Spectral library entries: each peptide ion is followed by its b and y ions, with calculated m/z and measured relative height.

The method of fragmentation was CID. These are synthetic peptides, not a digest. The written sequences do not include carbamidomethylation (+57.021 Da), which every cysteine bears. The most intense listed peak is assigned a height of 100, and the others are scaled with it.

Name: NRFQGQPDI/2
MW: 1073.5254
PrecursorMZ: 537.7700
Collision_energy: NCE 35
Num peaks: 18
247.129 2 y2
271.151 3 b2
302.154 1 b5^2
344.182 83 y3
366.183 1 b6^2
414.709 3 b7^2
418.220 2 b3
472.223 15 b8^2
472.240 15 y4
529.262 20 y5
546.278 11 b4
603.300 2 b5
657.320 2 y6
731.358 100 b6
804.389 4 y7
828.411 1 b7
943.438 2 b8
960.490 1 y8

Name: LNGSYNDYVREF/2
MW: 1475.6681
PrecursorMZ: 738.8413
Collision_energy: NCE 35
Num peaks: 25
228.134 5 b2
285.156 3 b3
295.129 5 y2
372.188 3 b4
451.230 100 y3
535.251 5 b5
550.298 36 y4
553.251 3 y8^2
591.781 10 b10^2
625.278 10 y10^2
649.294 6 b6
656.302 61 b11^2
682.299 27 y11^2
713.362 46 y5
764.321 12 b7
828.389 24 y6
927.384 5 b8
942.432 41 y7
1026.453 13 b9
1105.495 24 y8
1182.554 17 b10
1192.527 9 y9
1249.548 37 y10
1311.596 2 b11
1363.591 1 y11

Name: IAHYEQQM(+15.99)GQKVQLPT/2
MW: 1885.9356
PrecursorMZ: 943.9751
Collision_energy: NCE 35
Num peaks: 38
322.187 1 b3
330.202 1 y3
458.261 1 y4
485.251 1 b4
509.227 1 b8^2
509.273 1 y9^2
537.737 1 b9^2
557.329 1 y5
573.303 1 y10^2
601.767 1 b10^2
614.293 4 b5
637.332 1 y11^2
665.814 1 b11^2
685.424 3 y6
701.853 1 y12^2
715.348 4 b12^2
742.352 4 b6
779.378 20 b13^2
783.385 1 y13^2
813.483 3 y7
835.920 100 b14^2
851.914 10 y14^2
870.410 7 b7
870.504 7 y8
884.446 8 b15^2
887.433 1 y15^2
1017.446 8 b8
1017.540 8 y9
1074.467 1 b9
1145.598 1 y10
1202.526 14 b10
1273.657 1 y11
1330.621 4 b11
1402.699 1 y12
1429.689 5 b12
1557.748 4 b13
1565.763 2 y13
1670.832 4 b14

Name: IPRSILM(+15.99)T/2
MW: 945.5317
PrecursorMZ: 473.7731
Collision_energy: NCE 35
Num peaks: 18
211.144 2 b2
227.642 1 b4^2
267.101 20 y2
284.184 1 b5^2
340.726 1 b6^2
367.245 4 b3
368.705 5 y6^2
380.185 9 y3
414.244 100 b7^2
417.231 26 y7^2
454.277 3 b4
493.269 1 y4
567.361 23 b5
580.301 2 y5
680.445 58 b6
736.402 6 y6
827.481 14 b7
833.455 13 y7

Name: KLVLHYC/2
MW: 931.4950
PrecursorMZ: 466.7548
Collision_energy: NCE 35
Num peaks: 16
179.048 41 y1
242.186 7 b2
296.202 3 b5^2
296.631 3 y4^2
341.255 12 b3
342.112 96 y2
346.165 1 y5^2
377.734 10 b6^2
402.707 1 y6^2
454.339 17 b4
479.171 33 y3
591.398 85 b5
592.255 64 y4
691.323 89 y5
754.461 54 b6
804.407 100 y6

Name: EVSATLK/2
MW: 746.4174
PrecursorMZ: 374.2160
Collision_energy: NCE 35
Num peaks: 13
147.113 20 y1
229.118 5 b2
260.160 48 y5^2
260.197 48 y2
309.695 1 y6^2
316.150 2 b3
361.245 100 y3
387.187 1 b4
432.282 28 y4
488.235 4 b5
519.314 72 y5
601.319 4 b6
618.382 1 y6

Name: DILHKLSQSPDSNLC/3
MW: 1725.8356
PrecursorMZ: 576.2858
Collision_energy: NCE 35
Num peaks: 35
179.048 13 y1
229.118 1 b2
240.134 1 b4^2
292.133 3 y2
304.182 1 b5^2
342.202 1 b3
360.724 1 b6^2
404.240 1 b7^2
406.175 1 y3
468.269 2 b8^2
479.261 1 b4
493.208 1 y4
511.785 5 b9^2
607.356 1 b5
608.234 1 y5
617.825 5 b11^2
661.341 5 b12^2
705.287 1 y6
718.362 23 b13^2
720.440 1 b6
749.870 2 y13^2
774.904 100 b14^2
792.319 1 y7
806.412 1 y14^2
807.472 1 b7
920.378 1 y8
935.531 1 b8
1007.410 1 y9
1022.563 1 b9
1119.616 1 b10
1120.494 1 y10
1234.643 1 b11
1248.589 1 y11
1321.675 1 b12
1548.802 1 b14